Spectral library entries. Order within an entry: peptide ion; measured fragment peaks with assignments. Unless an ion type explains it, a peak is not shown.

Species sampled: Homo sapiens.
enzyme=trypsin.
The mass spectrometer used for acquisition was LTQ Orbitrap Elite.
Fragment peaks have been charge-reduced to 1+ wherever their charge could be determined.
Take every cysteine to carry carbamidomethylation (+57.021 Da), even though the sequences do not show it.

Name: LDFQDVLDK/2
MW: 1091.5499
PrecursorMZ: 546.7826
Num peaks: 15
120.081 100 immonium F
129.103 10 y1-H2O
147.113 13 y1
201.124 32 a2
229.119 34 b2
262.141 26 y2
375.221 14 y3
432.726 12 y7²⁺
474.290 8 y4
490.235 7 y8²⁺
589.321 22 y5
700.346 14 y6-NH3
717.377 22 y6
864.451 54 y7
979.459 34 y8
Probability correct: 0.99

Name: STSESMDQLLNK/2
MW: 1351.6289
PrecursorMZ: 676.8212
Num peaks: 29
129.102 40 y1-H2O
130.087 18 y1-NH3
147.113 29 y1
161.092 77 a2
171.076 47 b2-H2O
189.087 93 b2
199.071 13 int. SE-H2O
217.082 43 int. SE
244.131 13 y2-NH3
258.109 54 b3-H2O
261.156 84 y2
276.120 8 b3
286.102 8 int. SES-H2O
304.114 15 int. SES
357.175 10 int. DQL
374.240 42 y3
377.166 6 a4
387.150 17 b4-H2O
405.161 7 b4
487.326 17 y4
598.363 11 y5-NH3
615.382 19 y5
667.815 10 precursor-H2O²⁺
730.410 63 y6
861.451 50 y7
948.486 88 y8
1077.530 45 y9
1146.547 43 y10-H2O
1164.553 100 y10
Probability correct: 0.99

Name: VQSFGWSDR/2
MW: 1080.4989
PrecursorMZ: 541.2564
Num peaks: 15
120.081 7 immonium F
159.092 4 immonium W
175.120 12 y1
200.141 3 a2
211.108 19 b2-NH3
228.135 28 b2
315.167 7 b3
377.180 9 y3
563.260 8 y4
620.281 19 y5
767.347 21 y6
854.378 100 y7
964.428 17 y8-H2O
965.414 13 y8-NH3
982.448 3 y8
Probability correct: 0.99

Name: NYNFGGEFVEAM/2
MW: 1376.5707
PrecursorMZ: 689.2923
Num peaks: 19
120.081 33 immonium F
136.076 8 immonium Y
150.058 100 y1
173.092 9 int. EA-CO
201.087 9 int. EA
219.150 6 int. FV-CO
221.095 38 y2
229.119 12 int. VE
247.144 5 int. FV
250.119 18 a2
262.120 5 int. NF
278.114 18 b2
332.129 6 y3-H2O
392.157 13 b3
539.226 6 b4
765.289 8 b7-NH3
782.310 14 b7
912.361 19 b8-NH3
929.382 22 b8
Probability correct: 0.99